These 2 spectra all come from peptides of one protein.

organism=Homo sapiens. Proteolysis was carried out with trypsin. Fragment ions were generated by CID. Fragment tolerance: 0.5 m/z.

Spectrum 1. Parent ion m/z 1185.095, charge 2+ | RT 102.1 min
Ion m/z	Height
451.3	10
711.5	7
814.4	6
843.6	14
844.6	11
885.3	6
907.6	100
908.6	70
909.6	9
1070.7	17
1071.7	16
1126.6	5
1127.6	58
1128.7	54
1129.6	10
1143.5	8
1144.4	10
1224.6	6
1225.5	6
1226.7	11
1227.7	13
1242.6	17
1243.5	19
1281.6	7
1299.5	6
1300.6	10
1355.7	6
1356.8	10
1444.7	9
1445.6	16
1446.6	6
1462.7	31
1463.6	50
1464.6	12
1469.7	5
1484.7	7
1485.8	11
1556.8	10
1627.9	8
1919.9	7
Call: DVDDGLQAAEEVGYPVM(ox)IK(tmtpro)
Posterior probability: 0.99
Peak identities: 451.3 [y1], 711.5 [y3], 814.4 [b8], 885.3 [b9], 907.6 [y5], 908.6 [y5 isotope], 1070.7 [y6], 1126.6 [b11-NH3], 1127.6 [y7], 1143.5 [b11], 1224.6 [b12-H2O], 1225.5 [b12-NH3], 1226.7 [y8], 1242.6 [b12], 1281.6 [b13-H2O], 1299.5 [b13], 1355.7 [y9], 1444.7 [b14-H2O], 1445.6 [b14-NH3], 1446.6 [b14-NH3 isotope], 1462.7 [b14], 1484.7 [y10]

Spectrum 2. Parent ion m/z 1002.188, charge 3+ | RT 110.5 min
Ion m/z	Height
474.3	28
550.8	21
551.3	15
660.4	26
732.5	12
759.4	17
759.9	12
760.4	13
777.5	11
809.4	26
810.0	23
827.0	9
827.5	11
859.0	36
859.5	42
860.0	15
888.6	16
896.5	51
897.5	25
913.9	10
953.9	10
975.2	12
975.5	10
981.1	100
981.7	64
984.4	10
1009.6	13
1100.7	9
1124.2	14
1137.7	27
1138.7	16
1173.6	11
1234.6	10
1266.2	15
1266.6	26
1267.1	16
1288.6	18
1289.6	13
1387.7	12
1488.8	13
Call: (tmtpro)-VQAERPDTM(ox)LGVVC(triox)GALHVADVSLR
Posterior probability: 0.90
Peak identities: 474.3 [y4], 550.8 [b7++], 660.4 [y6], 732.5 [b4], 759.4 [y7], 759.9 [b11++], 809.4 [b12++], 859.5 [b13++], 888.6 [b5], 896.5 [y8], 897.5 [y8 isotope], 1009.6 [y9], 1100.7 [b7], 1137.7 [y11], 1138.7 [y11 isotope], 1266.6 [b21++], 1288.6 [y12], 1289.6 [y12 isotope], 1387.7 [y13]

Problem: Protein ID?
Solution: Acetyl-CoA carboxylase 1 (ACACA, Q13085).